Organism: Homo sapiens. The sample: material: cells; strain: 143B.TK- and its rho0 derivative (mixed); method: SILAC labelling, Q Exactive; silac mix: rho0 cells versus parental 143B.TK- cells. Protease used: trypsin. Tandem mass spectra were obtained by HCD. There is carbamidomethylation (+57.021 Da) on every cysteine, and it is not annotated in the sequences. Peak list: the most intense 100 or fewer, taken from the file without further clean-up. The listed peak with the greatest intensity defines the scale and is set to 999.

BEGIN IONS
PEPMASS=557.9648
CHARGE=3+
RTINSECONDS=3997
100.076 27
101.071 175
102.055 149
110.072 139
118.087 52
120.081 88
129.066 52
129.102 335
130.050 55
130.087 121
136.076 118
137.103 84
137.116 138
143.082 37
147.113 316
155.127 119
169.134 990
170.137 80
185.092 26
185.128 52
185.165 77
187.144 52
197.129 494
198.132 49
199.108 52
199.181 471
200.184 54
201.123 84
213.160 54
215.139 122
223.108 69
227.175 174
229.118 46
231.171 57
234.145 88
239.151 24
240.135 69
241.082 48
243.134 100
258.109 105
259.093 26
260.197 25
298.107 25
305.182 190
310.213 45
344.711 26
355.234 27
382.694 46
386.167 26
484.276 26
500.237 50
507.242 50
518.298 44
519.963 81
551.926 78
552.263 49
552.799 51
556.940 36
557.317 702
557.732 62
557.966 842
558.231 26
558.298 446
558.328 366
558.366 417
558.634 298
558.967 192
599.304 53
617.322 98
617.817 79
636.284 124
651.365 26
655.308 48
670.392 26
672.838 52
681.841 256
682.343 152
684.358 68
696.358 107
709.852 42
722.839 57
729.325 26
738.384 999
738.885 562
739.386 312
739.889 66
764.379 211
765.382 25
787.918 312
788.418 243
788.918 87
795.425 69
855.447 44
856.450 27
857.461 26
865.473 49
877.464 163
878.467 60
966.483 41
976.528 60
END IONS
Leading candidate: PVLEEQVIKESDASK
Match confidence: confident, 99%
Elemental formula: C72H122N18O27; Monoisotopic mass: 1670.8727 Da; Precursor error: -0.1 ppm; Matched intensity: 67%; Bonds covered: 13 of 14; From protein: Kinectin (KTN1, Q86UP2); Observed mass: 1670.873 Da; Order taken from the database: S11-D12
Annotated peaks:
101.071	Imm-Q
102.055	Imm-E
129.102	y1-18
130.087	y1-17
147.113	y1
169.134	a2
170.137	a2 M+1
185.165	int(VL-28)
197.129	b2
198.132	b2 M+1
213.160	int(VL)
215.139	int(LE-28)
234.145	y2
241.082	int(EE-18)
243.134	int(LE)
258.109	int(EQ)
259.093	int(EE)
305.182	y3
310.213	b3
382.694	y7^2
500.237	int(LEEQ)
507.242	y5
552.799	y10^2
557.966	parent^3
558.298	parent^3 M+1
558.634	parent^3 M+2
558.967	parent^3 M+3
617.322	y11^2
636.284	y6
672.838	y12-18^2
681.841	y12^2
682.343	y12^2 M+1
684.358	b12^2
696.358	b6
738.384	y13^2
738.885	y13^2 M+1
739.386	y13^2 M+2
739.889	y13^2 M+3
764.379	y7
765.382	y7 M+1
787.918	y14^2
788.418	y14^2 M+1
788.918	y14^2 M+2
795.425	b7
877.464	y8
878.467	y8 M+1
976.528	y9